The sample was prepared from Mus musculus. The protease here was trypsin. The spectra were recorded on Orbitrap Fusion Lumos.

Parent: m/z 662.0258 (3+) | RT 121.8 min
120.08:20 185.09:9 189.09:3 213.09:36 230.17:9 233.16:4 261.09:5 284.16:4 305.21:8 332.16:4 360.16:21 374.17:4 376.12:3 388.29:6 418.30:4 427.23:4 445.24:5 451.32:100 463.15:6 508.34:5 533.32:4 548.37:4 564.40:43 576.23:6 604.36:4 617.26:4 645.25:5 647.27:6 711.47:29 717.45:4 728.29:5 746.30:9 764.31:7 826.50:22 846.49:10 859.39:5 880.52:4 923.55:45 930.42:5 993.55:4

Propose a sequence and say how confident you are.
#1 TSISDMELALPDFLK[TMTpro] - 0.99

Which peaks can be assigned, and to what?
120.08: immonium F, 185.09: internal PD-CO, 189.09: b2, 213.09: internal PD, 261.09: internal ME, 284.16: b3-H2O, 305.21: intact tag, 360.16: internal PDF, 374.17: internal MEL, 376.12: internal DME, 451.32: y1, 463.15: internal SDME, 564.40: y2, 617.26: b6-H2O, 711.47: y3, 746.30: b7-H2O, 764.31: b7, 826.50: y4, 859.39: b8-H2O, 923.55: y5, 930.42: b9-H2O

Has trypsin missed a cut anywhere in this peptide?
There are none.

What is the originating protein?
Cartilage-associated protein (Crtap, Q9CYD3), residues 223 to 237.

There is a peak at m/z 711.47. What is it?
The ion y3 gives the peak at m/z 711.47; it corresponds to the last 3 residues (FLK), charge 1+.